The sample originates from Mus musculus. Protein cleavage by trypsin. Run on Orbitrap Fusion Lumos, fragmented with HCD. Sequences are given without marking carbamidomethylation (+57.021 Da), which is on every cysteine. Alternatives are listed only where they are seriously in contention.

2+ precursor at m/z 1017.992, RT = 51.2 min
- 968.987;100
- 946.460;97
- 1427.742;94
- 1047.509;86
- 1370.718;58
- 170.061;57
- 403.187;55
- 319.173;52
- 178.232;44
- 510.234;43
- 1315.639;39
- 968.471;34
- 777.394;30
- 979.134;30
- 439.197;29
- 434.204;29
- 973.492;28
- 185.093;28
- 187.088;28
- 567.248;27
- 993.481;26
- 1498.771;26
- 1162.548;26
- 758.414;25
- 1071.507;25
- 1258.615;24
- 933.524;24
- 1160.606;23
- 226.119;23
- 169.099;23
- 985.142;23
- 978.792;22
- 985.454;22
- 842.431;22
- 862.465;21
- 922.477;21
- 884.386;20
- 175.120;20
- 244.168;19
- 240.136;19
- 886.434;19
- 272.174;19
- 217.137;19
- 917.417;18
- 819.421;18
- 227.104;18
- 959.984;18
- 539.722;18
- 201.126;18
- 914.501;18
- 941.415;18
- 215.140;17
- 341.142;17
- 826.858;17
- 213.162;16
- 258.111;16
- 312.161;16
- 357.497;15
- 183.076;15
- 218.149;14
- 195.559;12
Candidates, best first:
  S(+79.97)PSGGAAGPLLTPSQSLDGSR: toss-up, 55%
  SPS(+79.97)GGAAGPLLTPSQSLDGSR: long shot, 30%
Positional isomers that this scan does not fully resolve.
Protein: BTB/POZ domain-containing protein KCTD12 (Kctd12, Q6WVG3)
Species: Mus musculus
Matched peaks (top candidate): 175.12 -> y1; 319.17 -> y3; 434.20 -> y4; 946.46 -> y9; 1047.51 -> y10; 1160.61 -> y11; 1370.72 -> y13; 1427.74 -> y14; 1498.77 -> y15; 842.43 -> y18(2+); 439.20 -> b6-H3PO4; 510.23 -> b7-H3PO4; 567.25 -> b8-H3PO4; 777.39 -> b10-H3PO4; 1071.51 -> b12-H2O; 968.99 -> prec-H3PO4(2+); 185.09 -> int. PS; 201.13 -> int. SL; 215.14 -> int. LT; 226.12 -> int. AGP